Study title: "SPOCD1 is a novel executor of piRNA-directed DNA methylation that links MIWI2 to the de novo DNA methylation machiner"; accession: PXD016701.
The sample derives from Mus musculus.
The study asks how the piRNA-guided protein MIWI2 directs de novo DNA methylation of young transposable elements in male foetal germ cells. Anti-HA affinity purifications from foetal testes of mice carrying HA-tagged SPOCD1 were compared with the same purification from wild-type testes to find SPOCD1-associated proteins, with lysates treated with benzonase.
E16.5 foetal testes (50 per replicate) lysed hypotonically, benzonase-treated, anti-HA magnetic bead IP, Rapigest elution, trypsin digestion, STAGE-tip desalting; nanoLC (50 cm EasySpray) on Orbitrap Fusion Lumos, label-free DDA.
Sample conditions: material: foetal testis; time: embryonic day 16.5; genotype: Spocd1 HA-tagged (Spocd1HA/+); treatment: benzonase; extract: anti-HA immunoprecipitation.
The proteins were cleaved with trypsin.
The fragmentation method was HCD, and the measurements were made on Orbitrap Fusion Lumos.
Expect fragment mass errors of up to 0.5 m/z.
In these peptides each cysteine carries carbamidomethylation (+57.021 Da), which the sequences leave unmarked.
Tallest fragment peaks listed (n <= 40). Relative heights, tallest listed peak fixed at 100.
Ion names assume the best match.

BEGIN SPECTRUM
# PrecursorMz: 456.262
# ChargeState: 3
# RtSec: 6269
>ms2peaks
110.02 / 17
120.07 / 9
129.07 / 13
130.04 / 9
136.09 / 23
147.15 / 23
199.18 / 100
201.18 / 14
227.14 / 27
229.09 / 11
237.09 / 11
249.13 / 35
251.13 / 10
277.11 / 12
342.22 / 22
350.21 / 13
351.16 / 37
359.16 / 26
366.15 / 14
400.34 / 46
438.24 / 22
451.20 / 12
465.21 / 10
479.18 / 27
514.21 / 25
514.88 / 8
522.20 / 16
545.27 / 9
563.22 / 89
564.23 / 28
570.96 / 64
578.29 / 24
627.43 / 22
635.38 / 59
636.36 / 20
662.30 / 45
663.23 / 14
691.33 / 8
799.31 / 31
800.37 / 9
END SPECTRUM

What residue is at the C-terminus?
Lysine (K).

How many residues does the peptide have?
It contains 12 residues.

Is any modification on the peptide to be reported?
None.

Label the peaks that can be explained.
110.02 = imm H, 120.07 = imm F, 129.07 = y1-H2O, 147.15 = y1, 199.18 = a2, 227.14 = b2, 277.11 = y2-NH3, 351.16 = y3, 400.34 = y7²⁺, 451.20 = b8²⁺, 514.21 = y9²⁺, 545.27 = y5-H2O, 563.22 = y5, 564.23 = y5 13C, 570.96 = y10²⁺, 627.43 = y11²⁺, 662.30 = y6, 663.23 = y6 13C, 799.31 = y7, 800.37 = y7 13C

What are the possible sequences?
LLIDIHVPDGFK [0.99]

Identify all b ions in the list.
b2 and b8.

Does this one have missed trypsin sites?
Missed sites: 0.

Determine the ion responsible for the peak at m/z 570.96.
The ion observed at m/z 570.96 is y10²⁺. It represents the last 10 residues (IDIHVPDGFK), charge 2+.